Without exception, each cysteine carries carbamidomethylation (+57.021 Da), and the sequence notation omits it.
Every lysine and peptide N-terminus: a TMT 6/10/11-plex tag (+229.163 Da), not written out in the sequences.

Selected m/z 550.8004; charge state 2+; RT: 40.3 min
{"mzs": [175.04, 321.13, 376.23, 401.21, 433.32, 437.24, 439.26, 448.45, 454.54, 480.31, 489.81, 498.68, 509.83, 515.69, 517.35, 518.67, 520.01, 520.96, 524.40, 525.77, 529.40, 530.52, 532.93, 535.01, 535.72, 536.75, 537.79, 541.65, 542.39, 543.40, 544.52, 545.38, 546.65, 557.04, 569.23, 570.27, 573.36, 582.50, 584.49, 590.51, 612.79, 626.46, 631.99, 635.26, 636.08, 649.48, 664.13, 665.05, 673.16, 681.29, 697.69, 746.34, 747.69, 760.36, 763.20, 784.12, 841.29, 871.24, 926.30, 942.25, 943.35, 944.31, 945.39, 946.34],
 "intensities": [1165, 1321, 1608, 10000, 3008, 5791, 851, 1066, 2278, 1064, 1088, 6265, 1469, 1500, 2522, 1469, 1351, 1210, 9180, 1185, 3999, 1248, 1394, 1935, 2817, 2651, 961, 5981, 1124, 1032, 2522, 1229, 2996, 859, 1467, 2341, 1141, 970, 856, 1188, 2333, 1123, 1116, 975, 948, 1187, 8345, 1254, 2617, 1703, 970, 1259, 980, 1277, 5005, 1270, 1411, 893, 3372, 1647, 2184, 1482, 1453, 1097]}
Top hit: SAFEVYR
Conf.: highly likely
Chemical formula: C48[13C]4H78N11[15N]O14
Theoretical neutral mass: 1099.5865 Da
Share of listed intensity explained: 24%
Bond coverage: 5 of 6
Protein match: Inhibitor of Bruton tyrosine kinase (Ibtk, Q6ZPR6)
Residues: 682-688
Species: Mus musculus
Matched peaks: [(175.04, "y1"), (437.24, "y3"), (784.12, "y6"), (535.01, "b3"), (664.13, "b4"), (763.20, "b5"), (926.30, "b6"), (541.65, "parent-H2O++"), (665.05, "b4 iso1")]

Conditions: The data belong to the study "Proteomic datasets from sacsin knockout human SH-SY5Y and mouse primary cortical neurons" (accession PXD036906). Sample origin: Mus musculus. For digestion, trypsin was used. Fragment ions were generated by CID. Fragment masses are of low resolution, good to about 0.5 m/z.